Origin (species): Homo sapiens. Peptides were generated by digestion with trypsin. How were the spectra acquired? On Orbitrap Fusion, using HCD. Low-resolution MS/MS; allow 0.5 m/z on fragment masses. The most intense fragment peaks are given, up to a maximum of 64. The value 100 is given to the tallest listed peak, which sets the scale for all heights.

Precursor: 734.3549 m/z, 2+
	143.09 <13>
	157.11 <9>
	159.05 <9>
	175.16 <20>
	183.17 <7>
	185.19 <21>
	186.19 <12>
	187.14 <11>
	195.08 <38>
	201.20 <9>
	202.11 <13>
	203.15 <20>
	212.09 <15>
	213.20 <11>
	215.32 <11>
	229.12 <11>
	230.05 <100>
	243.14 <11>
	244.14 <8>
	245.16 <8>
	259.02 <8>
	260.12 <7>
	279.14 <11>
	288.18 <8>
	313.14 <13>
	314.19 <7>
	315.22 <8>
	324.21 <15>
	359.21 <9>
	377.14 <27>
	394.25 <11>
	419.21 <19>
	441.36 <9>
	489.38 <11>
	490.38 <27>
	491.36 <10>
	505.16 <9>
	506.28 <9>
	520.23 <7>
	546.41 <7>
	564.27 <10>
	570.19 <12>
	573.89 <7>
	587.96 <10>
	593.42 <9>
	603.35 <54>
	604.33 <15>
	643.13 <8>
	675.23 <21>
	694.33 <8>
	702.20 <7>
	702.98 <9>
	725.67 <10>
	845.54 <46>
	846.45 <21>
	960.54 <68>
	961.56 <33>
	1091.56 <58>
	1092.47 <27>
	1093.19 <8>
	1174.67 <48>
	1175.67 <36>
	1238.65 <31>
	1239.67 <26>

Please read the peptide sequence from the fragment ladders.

The neutral mass calculated from the precursor m/z 734.3549 and charge 2+ is 1466.695 Da.

y series, reading in from the C-terminus, initial value water plus a proton (19.018):
y1 175.16: +156.14 = R
y2 288.18: +113.02 = L/I
y3 419.21: +131.03 = M
y4 490.38: +71.17 = A
y5 603.35: +112.97 = L/I
y7 845.54: +242.19 = a gap (could be E + L/I, or K/Q + N, in either order)
y8 960.54: +115.00 = D
y9 1091.56: +131.02 = M
y10 1238.65: +147.09 = tentatively F, or M(+15.99)
Spacing between the final y ion and MH+: 229.05 = a gap (could be D + N, or K/Q + T, in either order)

b ladder from the N-terminus, baseline proton = 1.007:
b2 230.05: +229.04 = a gap (could be D + N, or K/Q + T, in either order)
b3 377.14: +147.09 = tentatively F, or M(+15.99)

These singly charged ions give only part of the sequence: [229.04][147.09]MD[242.19]LAMLR. Mass does not tell L from I, so L stands for either.

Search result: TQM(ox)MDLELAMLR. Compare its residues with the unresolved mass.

229.04 = TQ (calculated 229.106)
147.09 = M(ox) (calculated 147.035)
242.19 = LE (calculated 242.127)
Total: 1466.693 Da calculated, 1466.695 Da from the precursor.

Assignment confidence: 99%
Peak annotations:
157.11	y1-H2O
175.16	y1
202.11	a2
212.09	b2-H2O
230.05	b2
288.18	y2
359.21	b3-H2O
377.14	b3
419.21	y3
490.38	y4
491.36	y4 isotope
546.41	y9++
603.35	y5
604.33	y5 isotope
845.54	y7
846.45	y7 isotope
960.54	y8
961.56	y8 isotope
1091.56	y9
1092.47	y9 isotope
1238.65	y10
1239.67	y10 isotope